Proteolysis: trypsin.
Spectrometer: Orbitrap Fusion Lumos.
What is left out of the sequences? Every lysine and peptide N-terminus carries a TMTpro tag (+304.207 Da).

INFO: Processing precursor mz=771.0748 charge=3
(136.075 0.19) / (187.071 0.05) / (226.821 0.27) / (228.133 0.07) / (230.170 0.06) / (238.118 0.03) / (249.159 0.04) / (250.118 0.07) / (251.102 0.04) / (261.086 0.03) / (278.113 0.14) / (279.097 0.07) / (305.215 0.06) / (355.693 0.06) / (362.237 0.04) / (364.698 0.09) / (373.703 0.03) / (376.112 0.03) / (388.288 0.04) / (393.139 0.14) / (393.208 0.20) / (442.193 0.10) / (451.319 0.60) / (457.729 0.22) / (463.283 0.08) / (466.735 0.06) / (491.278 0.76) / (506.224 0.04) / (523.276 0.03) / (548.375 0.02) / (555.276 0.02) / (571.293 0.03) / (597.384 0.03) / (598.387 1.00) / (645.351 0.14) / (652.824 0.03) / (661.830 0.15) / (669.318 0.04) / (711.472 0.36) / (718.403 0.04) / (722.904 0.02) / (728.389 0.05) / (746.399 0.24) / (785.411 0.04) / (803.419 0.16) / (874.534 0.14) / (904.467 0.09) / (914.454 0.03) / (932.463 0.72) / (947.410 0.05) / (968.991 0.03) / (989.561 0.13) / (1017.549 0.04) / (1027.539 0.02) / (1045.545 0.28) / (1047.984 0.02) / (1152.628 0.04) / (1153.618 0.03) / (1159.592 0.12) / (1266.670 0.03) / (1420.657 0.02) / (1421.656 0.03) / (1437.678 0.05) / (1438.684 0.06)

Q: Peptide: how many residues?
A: 15 amino acid residues.

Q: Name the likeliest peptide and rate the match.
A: GEPGTGEINYDYLFK (prob. 0.99)

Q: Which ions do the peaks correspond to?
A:
136.075 imm. Y
187.071 int. GE
228.133 int. IN
250.118 int. NY-CO
251.102 int. YD-CO
278.113 int. NY
279.097 int. YD
305.215 tag ion
362.237 b1
393.139 int. NYD
442.193 int. PGTGE
451.319 y1
463.283 a2
491.278 b2
506.224 int. INYD
555.276 int. PGTGEI
598.387 y2
645.351 b4
711.472 y3
718.403 a5
728.389 b5-H2O
746.399 b5
785.411 b6-H2O
803.419 b6
874.534 y4
904.467 a7
914.454 b7-H2O
932.463 b7
989.561 y5
1017.549 a8
1027.539 b8-H2O
1045.545 b8
1152.628 y6
1159.592 b9
1266.670 y7
1420.657 b11-NH3
1421.656 b11-NH3 13C
1437.678 b11
1438.684 b11 13C